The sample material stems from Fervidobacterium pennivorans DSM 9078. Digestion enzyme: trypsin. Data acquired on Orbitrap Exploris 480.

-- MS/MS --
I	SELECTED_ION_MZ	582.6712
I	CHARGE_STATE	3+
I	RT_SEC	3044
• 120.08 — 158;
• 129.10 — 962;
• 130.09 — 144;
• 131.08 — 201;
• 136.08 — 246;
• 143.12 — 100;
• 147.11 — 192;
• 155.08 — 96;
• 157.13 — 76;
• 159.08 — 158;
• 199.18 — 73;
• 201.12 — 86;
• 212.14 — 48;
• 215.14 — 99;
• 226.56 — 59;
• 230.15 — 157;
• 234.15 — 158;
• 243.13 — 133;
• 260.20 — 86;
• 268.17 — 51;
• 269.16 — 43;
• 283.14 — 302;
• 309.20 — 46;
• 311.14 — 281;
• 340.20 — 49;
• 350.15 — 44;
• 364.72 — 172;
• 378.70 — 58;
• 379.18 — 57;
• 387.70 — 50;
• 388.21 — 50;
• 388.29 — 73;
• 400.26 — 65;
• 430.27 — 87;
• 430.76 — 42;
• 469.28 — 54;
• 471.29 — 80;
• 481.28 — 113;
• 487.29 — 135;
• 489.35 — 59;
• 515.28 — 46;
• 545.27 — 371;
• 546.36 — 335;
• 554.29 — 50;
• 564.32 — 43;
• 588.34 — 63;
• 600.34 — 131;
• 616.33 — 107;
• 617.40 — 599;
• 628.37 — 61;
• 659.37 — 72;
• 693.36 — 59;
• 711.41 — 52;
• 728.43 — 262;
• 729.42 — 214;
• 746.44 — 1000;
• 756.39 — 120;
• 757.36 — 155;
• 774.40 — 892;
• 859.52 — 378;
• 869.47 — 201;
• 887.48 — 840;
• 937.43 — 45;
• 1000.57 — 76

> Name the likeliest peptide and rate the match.
1) SATKVTADIIEAGTKLK, near certain

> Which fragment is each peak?
129.10 (y1-H2O) | 130.09 (y1-NH3) | 131.08 (a2) | 147.11 (y1) | 159.08 (b2) | 201.12 (int(VT)) | 212.14 (int(TK-H2O)) | 215.14 (int(IE-CO)) | 230.15 (int(TK)) | 243.13 (int(IE)) | 260.20 (y2) | 309.20 (y6 2+) | 364.72 (y7-H2O 2+) | 378.70 (b8-H2O 2+) | 387.70 (b8 2+) | 388.29 (y3) | 400.26 (int(ATKV)) | 430.27 (y8 2+) | 487.29 (b5) | 546.36 (y5) | 588.34 (b6) | 617.40 (y6) | 659.37 (b7) | 728.43 (y7-H2O) | 746.44 (y7) | 756.39 (b8-H2O) | 774.40 (b8) | 859.52 (y8) | 869.47 (b9-H2O) | 887.48 (b9) | 1000.57 (b10)